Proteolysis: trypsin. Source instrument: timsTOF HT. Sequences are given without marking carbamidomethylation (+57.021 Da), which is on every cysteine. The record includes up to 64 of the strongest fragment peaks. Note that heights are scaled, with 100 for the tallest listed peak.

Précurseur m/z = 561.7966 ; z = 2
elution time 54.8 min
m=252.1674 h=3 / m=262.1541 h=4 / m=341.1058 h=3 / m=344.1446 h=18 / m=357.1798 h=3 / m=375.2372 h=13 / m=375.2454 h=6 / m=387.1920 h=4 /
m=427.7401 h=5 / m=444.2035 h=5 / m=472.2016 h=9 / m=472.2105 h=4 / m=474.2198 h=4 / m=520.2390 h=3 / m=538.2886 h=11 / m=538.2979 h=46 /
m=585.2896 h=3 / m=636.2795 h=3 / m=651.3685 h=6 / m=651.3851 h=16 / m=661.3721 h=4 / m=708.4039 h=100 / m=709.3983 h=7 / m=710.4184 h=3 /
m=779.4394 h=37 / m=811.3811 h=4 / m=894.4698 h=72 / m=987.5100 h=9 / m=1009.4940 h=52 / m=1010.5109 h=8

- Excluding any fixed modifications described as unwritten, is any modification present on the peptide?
  No, nothing to report.

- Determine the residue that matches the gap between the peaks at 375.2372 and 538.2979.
  Peak-to-peak difference 163.0607; matches tyrosine (Y), residue mass 163.0633.

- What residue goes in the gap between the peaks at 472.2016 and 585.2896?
  Observed difference: 113.0880. Matching residue: leucine or isoleucine (L/I). Residue mass: 113.0841.

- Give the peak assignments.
  262.15 y2, 375.24 y3, 538.30 y4, 651.39 y5, 708.40 y6, 779.44 y7, 894.47 y8, 1009.49 y9, 344.14 b3, 472.20 b5, 585.29 b6, 357.18 internal-DAGL

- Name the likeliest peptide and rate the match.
  LDDAGLYLSR [very strong]